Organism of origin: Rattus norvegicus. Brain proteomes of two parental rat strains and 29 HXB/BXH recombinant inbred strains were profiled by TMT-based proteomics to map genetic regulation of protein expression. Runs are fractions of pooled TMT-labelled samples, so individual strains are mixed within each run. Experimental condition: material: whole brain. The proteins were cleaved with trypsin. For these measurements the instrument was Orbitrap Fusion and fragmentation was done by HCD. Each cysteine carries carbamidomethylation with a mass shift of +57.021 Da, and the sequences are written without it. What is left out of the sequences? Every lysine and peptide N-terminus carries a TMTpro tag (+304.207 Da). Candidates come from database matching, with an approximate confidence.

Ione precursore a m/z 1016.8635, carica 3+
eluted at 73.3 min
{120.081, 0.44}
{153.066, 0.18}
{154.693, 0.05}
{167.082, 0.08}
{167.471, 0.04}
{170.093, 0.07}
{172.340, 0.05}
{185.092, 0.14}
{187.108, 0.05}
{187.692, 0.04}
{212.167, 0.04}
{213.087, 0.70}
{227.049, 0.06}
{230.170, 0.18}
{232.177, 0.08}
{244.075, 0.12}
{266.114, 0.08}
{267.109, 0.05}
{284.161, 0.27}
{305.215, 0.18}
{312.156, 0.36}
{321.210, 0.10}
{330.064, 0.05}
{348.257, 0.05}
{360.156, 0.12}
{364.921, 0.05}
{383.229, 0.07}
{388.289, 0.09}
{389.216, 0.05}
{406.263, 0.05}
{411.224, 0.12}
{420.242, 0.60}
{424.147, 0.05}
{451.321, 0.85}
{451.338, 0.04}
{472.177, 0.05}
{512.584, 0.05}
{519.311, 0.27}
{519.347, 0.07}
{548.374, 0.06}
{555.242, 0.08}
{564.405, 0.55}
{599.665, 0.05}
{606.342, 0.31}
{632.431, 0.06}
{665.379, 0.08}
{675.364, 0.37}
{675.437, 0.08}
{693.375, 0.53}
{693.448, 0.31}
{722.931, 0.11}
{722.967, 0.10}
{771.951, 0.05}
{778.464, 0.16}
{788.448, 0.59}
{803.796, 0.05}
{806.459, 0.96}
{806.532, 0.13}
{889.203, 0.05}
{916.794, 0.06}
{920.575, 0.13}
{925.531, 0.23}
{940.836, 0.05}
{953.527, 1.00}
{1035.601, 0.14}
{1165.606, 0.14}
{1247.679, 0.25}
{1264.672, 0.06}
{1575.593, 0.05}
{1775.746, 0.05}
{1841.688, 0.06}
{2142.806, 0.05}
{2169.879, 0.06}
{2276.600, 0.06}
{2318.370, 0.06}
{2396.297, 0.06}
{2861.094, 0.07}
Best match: DVSSLFPDVVNCM[Oxidation]QTDNLELK
Estimated confidence: 0.90
Alternatives: n/a
Elemental formula: C119[13C]14H216N28[15N]4O44S2; Mass error: +8.1 ppm; Backbone bonds with an ion: 14 of 20; Measured neutral mass: 3047.569 Da; Order not fixed by the main ion series: P7-D8, V10-T15
Matched peaks:
| m/z | ion |
|---|---|
| 953.527 | b6 |
| 806.459 | b5 |
| 451.321 | y1 |
| 213.087 | internal-PD |
| 420.242 | b1 |
| 788.448 | b5-H2O |
| 564.405 | y2 |
| 693.375 | b4 |
| 120.081 | imm F |
| 675.364 | b4-H2O |
| 312.156 | internal-PDV |
| 606.342 | b3 |
| 693.448 | y3 |
| 519.311 | b2 |
| 1247.679 | y8-NH3 |
| 925.531 | a6 |
| 305.215 | cleaved tag |
| 778.464 | a5 |
| 185.092 | internal-PD-CO |
| 1165.606 | b8 |
| 1035.601 | y6 |
| 920.575 | y5 |
| 806.532 | y4 |
| 411.224 | internal-PDVV |
| 360.156 | internal-FPD |
| 675.437 | y3-H2O |
| 665.379 | a4 |
| 1264.672 | b9 |
| 187.108 | internal-VS |